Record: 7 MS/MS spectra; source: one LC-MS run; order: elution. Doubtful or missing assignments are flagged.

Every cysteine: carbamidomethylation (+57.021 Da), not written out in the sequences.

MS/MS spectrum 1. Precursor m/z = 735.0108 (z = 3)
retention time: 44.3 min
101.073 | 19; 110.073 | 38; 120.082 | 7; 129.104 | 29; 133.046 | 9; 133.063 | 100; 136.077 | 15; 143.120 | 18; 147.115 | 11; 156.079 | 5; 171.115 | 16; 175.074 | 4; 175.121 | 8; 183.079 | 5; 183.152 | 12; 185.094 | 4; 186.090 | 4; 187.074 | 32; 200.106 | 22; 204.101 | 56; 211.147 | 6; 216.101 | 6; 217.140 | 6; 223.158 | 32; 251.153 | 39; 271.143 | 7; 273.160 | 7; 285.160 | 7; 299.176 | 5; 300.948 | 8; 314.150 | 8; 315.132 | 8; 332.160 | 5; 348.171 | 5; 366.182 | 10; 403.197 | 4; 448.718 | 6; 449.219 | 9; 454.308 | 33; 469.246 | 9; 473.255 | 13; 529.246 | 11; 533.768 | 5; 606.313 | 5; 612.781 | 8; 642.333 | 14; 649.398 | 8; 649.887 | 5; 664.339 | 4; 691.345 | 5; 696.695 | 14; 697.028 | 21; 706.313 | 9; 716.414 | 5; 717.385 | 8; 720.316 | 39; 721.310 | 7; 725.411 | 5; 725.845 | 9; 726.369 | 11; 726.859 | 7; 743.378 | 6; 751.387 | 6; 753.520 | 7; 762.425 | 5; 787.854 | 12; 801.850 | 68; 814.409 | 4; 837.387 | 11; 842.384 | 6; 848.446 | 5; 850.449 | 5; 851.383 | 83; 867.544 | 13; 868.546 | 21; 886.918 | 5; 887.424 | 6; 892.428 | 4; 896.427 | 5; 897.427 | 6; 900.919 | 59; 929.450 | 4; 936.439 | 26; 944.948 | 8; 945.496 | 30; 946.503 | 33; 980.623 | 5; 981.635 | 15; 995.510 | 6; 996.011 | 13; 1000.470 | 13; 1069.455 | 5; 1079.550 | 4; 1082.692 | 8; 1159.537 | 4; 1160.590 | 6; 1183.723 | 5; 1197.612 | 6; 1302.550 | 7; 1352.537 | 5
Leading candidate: HIDYLTADEEDHYVVAQAN
Certainty: 0.99
Mass error: +10.9 ppm
Assignments: 133.063 -> y1, 851.383 -> b14 2+, 801.850 -> b13 2+, 900.919 -> b15 2+, 204.101 -> y2, 251.153 -> b2, 720.316 -> b12 2+, 110.073 -> Imm-H, 223.158 -> a2, 187.074 -> y2-NH3, 936.439 -> b16 2+, 200.106 -> int AQ, 101.073 -> Imm-Q, 143.120 -> int VA-CO, 171.115 -> int VA, 136.077 -> Imm-Y, 642.333 -> b5, 1000.470 -> b17 2+, 529.246 -> b4, 366.182 -> b3, 314.150 -> y3-H2O, 315.132 -> y3-NH3, 271.143 -> int AQA, 842.384 -> b14-H2O 2+, 743.378 -> b6, 299.176 -> int VAQ, 332.160 -> y3, 348.171 -> b3-H2O, 929.450 -> b8, 186.090 -> y2-H2O, 403.197 -> y4

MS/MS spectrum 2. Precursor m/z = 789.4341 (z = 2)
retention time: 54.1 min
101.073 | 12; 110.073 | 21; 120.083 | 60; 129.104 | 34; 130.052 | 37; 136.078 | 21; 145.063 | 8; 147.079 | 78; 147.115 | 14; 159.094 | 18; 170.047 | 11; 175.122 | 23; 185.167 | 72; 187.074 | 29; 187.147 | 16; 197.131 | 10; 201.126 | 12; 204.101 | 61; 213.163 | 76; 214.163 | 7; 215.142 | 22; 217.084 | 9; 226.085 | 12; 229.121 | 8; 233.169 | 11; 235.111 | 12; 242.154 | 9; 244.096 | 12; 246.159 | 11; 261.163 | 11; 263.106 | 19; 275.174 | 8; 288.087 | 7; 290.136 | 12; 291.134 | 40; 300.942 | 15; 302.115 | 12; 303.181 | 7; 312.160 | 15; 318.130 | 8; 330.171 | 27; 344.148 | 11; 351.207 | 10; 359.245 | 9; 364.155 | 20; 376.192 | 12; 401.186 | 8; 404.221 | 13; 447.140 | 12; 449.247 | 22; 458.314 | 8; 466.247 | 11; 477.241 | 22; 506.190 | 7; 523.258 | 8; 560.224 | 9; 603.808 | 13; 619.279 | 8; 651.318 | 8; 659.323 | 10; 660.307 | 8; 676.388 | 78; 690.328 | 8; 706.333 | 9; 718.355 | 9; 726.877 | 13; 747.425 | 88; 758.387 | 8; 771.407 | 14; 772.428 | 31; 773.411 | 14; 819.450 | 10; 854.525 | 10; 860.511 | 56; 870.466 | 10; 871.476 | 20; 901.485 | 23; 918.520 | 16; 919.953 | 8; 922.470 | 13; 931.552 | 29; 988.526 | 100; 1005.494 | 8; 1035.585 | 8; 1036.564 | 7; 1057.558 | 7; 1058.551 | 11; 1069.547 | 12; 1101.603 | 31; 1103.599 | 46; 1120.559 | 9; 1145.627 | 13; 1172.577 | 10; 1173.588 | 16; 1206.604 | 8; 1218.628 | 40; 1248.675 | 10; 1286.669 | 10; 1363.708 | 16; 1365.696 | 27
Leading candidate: VLFDN(deam)GAIAPIYQR
Certainty: 0.98
Mass error: +18.2 ppm
Assignments: 747.425 -> y6, 676.388 -> y5, 213.163 -> b2, 185.167 -> a2, 120.083 -> Imm-F, 860.511 -> y7, 1103.599 -> y10, 1218.628 -> y11, 931.552 -> y8, 1365.696 -> y12, 175.122 -> y1, 136.078 -> Imm-Y, 376.192 -> int LFD, 101.073 -> Imm-Q, 244.096 -> int N(deam)GA, 466.247 -> y3, 242.154 -> int GAI, 718.355 -> b7, 288.087 -> int DN(deam)G, 303.181 -> y2

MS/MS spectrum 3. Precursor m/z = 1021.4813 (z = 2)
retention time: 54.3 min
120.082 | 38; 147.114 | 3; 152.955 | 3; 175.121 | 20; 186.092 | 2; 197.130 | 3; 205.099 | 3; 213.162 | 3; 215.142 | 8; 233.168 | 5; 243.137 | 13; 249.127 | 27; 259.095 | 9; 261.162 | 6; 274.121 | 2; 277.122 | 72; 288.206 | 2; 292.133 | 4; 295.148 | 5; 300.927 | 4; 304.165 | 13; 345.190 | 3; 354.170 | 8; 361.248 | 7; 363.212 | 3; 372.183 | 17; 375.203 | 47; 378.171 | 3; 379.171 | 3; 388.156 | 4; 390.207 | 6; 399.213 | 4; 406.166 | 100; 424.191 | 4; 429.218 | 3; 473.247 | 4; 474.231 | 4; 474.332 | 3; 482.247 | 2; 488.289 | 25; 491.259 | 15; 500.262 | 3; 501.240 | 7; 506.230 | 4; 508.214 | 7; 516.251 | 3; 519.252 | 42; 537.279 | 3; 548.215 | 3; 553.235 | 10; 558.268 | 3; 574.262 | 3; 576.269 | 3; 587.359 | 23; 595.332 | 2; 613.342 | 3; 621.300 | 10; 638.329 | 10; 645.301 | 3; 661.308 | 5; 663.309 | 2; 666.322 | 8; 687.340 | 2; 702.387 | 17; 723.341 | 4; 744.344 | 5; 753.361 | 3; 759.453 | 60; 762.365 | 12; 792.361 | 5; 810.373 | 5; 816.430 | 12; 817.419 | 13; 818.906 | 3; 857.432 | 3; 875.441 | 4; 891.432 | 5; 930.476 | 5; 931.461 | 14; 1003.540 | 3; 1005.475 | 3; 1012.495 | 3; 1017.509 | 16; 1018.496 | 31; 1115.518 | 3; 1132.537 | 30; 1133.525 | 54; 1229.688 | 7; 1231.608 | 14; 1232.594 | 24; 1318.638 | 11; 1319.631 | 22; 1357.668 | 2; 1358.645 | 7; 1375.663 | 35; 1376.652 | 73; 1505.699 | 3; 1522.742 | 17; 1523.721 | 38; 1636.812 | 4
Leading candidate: FEELFGSVDSNN(deam)DVIAER
Certainty: 0.50
Other candidates: FEELFGSVDSN(deam)NDVIAER - 0.45
Too few site-determining ions to place the modification firmly.
Assignments, assuming the first: 406.166 -> b3, 1376.652 -> y13, 277.122 -> b2, 1133.525 -> y10, 375.203 -> y3, 519.252 -> b4, 1523.721 -> y14, 120.082 -> Imm-F, 1018.496 -> y9, 249.127 -> a2, 488.289 -> y4, 1232.594 -> y11, 587.359 -> y5, 1319.631 -> y12, 175.121 -> y1, 372.183 -> int EEL, 702.387 -> y6, 491.259 -> a4, 931.461 -> y8, 304.165 -> y2, 817.419 -> y7, 243.137 -> int EL, 762.365 -> y14 2+, 638.329 -> a5, 259.095 -> int EE, 666.322 -> b5, 215.142 -> int EL-CO, 354.170 -> int EEL-H2O, 1358.645 -> y13-H2O, 501.240 -> b4-H2O, 261.162 -> int LF, 390.207 -> int ELF, 891.432 -> b8-H2O, 233.168 -> int LF-CO, 810.373 -> b7, 792.361 -> b7-H2O, 1636.812 -> y15, 723.341 -> b6, 388.156 -> b3-H2O, 292.133 -> int FGS, 1505.699 -> y14-H2O, 818.906 -> y15 2+, 1115.518 -> y10-H2O, 378.171 -> a3, 213.162 -> int VI, 753.361 -> y14-H2O 2+, 205.099 -> int FG, 274.121 -> int FGS-H2O

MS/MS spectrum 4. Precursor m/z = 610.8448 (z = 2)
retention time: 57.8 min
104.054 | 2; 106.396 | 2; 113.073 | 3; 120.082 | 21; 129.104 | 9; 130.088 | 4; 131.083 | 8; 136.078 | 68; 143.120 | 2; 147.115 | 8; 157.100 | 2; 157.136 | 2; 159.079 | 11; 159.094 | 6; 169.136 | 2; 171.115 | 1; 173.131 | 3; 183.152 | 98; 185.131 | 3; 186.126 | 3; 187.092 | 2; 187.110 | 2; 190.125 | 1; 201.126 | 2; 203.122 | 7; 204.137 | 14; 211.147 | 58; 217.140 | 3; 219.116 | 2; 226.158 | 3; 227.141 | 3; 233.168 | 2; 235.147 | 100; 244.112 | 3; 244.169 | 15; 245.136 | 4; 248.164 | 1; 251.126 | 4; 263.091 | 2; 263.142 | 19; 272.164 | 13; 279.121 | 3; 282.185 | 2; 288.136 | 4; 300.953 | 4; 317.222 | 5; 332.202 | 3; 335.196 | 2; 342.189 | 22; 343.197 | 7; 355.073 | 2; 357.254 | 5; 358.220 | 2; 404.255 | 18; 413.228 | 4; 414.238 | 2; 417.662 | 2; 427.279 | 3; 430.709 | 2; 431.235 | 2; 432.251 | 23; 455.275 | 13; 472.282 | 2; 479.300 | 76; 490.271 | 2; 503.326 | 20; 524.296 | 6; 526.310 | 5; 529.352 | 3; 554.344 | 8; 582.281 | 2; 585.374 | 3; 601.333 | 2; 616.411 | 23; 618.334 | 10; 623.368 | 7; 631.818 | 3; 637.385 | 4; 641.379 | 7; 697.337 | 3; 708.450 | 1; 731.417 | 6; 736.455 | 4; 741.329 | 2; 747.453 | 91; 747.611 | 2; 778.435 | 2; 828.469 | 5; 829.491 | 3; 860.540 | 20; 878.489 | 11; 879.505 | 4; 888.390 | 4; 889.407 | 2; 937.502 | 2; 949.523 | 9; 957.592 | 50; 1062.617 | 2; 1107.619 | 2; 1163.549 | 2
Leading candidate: SALAFIWPSTK
Certainty: 0.99
Mass error: +12.2 ppm
Assignments: 432.251 -> y4, 120.082 -> Imm-F, 244.169 -> a3, 272.164 -> b3, 878.489 -> y7, 159.079 -> b2, 618.334 -> y5, 129.104 -> y1-H2O, 949.523 -> y8, 147.115 -> y1, 131.083 -> a2, 159.094 -> Imm-W, 731.417 -> y6, 130.088 -> y1-NH3, 414.238 -> y4-H2O, 431.235 -> y7-NH3 2+, 1062.617 -> y9, 490.271 -> b5, 335.196 -> y3, 248.164 -> y2

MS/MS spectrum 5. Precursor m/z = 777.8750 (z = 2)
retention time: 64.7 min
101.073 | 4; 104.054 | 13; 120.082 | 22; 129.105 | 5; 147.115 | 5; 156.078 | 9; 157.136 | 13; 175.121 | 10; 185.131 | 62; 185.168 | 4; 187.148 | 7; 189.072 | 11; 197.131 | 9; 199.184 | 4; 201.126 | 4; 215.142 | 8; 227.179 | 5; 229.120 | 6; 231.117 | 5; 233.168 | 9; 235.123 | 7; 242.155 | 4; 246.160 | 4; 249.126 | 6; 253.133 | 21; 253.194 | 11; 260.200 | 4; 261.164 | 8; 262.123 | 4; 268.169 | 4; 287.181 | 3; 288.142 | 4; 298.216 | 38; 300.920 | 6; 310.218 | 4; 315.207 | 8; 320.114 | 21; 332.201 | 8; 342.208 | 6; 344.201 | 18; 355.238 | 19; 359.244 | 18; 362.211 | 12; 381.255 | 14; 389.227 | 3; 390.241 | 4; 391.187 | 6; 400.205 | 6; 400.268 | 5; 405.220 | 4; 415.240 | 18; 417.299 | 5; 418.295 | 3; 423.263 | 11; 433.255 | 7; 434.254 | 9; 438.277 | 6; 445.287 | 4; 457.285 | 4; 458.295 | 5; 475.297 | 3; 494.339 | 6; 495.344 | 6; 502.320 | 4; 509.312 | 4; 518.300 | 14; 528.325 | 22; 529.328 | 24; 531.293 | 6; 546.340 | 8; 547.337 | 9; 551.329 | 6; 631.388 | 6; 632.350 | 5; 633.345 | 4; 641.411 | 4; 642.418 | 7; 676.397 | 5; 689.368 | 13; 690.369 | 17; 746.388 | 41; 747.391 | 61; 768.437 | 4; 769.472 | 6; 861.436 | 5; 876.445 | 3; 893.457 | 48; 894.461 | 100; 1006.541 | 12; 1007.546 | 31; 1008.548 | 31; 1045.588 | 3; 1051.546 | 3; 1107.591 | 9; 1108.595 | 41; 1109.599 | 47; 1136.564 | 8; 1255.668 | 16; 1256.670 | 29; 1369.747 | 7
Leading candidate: MGMVFQSFNLFPH
Certainty: 0.60
Other candidates: something unlisted - 0.40
Assignments: 120.082 -> Imm-F, 320.114 -> b3, 253.133 -> y2, 104.054 -> Imm-M, 189.072 -> b2, 156.078 -> y1, 1136.564 -> y9, 235.123 -> y2-H2O, 400.205 -> y3, 861.436 -> y7, 101.073 -> Imm-Q

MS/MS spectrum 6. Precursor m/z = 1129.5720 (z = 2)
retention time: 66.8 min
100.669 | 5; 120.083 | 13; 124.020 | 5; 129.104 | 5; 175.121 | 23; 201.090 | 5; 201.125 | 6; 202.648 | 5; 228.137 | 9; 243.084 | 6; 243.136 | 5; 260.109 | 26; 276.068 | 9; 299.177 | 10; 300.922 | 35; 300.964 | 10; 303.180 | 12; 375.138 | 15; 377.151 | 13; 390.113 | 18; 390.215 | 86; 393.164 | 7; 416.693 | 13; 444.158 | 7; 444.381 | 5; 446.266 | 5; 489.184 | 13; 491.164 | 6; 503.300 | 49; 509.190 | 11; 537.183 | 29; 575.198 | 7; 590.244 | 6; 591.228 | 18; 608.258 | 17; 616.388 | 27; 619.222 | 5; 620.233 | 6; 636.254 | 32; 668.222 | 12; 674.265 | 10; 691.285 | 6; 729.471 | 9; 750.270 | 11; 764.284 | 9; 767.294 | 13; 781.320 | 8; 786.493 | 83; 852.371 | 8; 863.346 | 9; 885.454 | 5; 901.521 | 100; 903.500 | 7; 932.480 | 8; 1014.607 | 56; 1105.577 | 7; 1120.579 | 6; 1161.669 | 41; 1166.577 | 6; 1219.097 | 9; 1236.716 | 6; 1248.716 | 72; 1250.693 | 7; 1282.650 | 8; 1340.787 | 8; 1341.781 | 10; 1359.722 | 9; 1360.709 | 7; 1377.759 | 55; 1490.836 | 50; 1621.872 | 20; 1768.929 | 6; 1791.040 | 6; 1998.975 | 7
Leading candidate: VCDNFMLESFLN(deam)GLIISQR isolated at M+1
Certainty: 0.90
Assignments: 901.521 -> y8, 390.215 -> y3, 786.493 -> y7, 1248.716 -> y11, 1014.607 -> y9, 1377.759 -> y12, 1490.836 -> y13, 503.300 -> y4, 1161.669 -> y10, 636.254 -> b5, 537.183 -> int CDNF, 616.388 -> y5, 260.109 -> b2, 175.121 -> y1, 1621.872 -> y14, 390.113 -> int CDN, 608.258 -> a5, 375.138 -> b3, 767.294 -> b6, 489.184 -> b4, 120.083 -> Imm-F, 377.151 -> int DNF, 303.180 -> y2, 750.270 -> b6-NH3, 729.471 -> y6, 863.346 -> b7-NH3, 276.068 -> int CD, 393.164 -> int NFM, 201.125 -> int IS, 619.222 -> b5-NH3, 243.136 -> int LE

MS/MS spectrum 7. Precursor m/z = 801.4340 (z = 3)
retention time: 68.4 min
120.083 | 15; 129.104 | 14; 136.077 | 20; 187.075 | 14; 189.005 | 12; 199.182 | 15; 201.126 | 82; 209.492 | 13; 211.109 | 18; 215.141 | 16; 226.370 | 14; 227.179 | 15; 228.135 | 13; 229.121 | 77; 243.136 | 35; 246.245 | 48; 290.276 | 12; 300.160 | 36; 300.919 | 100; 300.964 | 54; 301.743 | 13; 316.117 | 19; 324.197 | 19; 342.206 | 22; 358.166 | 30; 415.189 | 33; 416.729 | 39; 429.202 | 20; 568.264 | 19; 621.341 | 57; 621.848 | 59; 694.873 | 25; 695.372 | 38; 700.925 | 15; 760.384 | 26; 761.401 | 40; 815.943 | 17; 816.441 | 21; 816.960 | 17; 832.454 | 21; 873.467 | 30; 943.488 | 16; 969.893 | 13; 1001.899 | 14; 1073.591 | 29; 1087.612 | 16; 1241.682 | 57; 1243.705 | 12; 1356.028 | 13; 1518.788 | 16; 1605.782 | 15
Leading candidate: EVLEDALIEFPGTLLFVSHDR isolated at M+2
Certainty: 0.90
Assignments: 201.126 -> a2, 229.121 -> b2, 621.848 -> y11 2+ M+1, 1241.682 -> y11, 621.341 -> y11 2+, 695.372 -> y12 2+ M+1, 300.160 -> int DAL, 873.467 -> y7, 358.166 -> int LED, 760.384 -> y6, 694.873 -> y12 2+, 342.206 -> b3, 816.441 -> y14 2+ M+1, 429.202 -> int LEDA, 568.264 -> b5-H2O, 324.197 -> b3-H2O, 316.117 -> int EDA, 211.109 -> b2-H2O, 815.943 -> y14 2+, 1087.612 -> y9, 120.083 -> Imm-F

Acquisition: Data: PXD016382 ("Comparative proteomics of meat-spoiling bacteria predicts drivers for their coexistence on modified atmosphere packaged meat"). Experimental condition: material: bacterial cells; medium: meat simulation medium; time: exponential growth phase. The digestion used trypsin. For these measurements the instrument was Q Exactive HF-X and fragmentation was done by HCD.